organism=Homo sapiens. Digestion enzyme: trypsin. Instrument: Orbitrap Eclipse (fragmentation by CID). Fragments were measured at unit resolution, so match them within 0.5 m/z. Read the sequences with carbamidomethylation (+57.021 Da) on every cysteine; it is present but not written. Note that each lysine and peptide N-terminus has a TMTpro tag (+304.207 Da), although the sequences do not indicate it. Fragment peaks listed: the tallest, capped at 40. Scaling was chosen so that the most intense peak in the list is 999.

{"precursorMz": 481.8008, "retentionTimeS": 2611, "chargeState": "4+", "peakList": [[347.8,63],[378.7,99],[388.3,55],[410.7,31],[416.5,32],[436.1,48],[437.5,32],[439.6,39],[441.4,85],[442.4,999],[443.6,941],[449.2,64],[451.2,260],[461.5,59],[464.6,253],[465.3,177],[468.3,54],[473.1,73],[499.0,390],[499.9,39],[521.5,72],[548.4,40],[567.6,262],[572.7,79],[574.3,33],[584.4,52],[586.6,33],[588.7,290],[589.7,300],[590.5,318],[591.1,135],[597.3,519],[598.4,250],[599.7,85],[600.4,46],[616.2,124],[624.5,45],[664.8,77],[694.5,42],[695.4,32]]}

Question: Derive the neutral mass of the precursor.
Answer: M = (m/z − 1.00728) × 4 = 1923.174 Da.

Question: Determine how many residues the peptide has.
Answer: The peptide is 8 residues long.

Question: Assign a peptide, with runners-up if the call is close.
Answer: YEPPHIKK (confidence 99%)

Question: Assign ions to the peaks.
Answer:
m/z 442.4: y2 2+
m/z 597.3: b2
m/z 499.0: y3 2+
m/z 567.6: y4 2+
m/z 451.2: y1
m/z 464.6: b5 2+
m/z 598.4: b2 isotope
m/z 616.2: y5 2+
m/z 378.7: y4 3+
m/z 468.3: b1
m/z 694.5: b3